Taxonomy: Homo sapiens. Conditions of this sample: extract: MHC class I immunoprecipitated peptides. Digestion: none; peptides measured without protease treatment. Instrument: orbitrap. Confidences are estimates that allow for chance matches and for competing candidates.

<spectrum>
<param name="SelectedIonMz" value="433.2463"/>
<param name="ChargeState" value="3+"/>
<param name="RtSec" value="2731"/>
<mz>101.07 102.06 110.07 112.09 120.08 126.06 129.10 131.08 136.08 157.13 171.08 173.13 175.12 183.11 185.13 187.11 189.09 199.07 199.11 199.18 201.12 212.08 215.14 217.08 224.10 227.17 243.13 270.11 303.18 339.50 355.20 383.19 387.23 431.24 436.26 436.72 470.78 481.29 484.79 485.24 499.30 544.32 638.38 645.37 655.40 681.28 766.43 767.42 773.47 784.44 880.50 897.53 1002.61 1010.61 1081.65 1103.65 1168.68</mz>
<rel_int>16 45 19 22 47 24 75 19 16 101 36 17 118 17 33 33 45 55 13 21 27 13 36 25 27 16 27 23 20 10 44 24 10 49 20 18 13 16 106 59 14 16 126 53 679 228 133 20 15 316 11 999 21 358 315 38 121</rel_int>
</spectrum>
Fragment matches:
imm Q 101.07
a1 102.06
imm R-NH3 112.09
int. AL-CO 157.13
y1 175.12
int. AL 185.13
a2 189.09
b2-H2O 199.07
int. LL-CO 199.18
int. LE-CO 215.14
b2 217.08
int. LL 227.17
int. LE 243.13
b3-H2O 270.11
b4-H2O 383.19
int. PQVR 481.29
y5-NH3 638.38
y5 655.40
y6-H2O 766.43
y6-NH3 767.42
y6 784.44
y7-NH3 880.50
y7 897.53
y8 1010.61
y9 1081.65
y10 1168.68
Proposed sequence: ESALLEPQVRR
Confidence: firm
Other contenders: none close
Modified residues: none
Mass error: +1.6 ppm
Backbone bonds with an ion: 7 of 10
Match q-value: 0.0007
Protein's organism: Homo sapiens
Order not shown by the fragments: P7-R10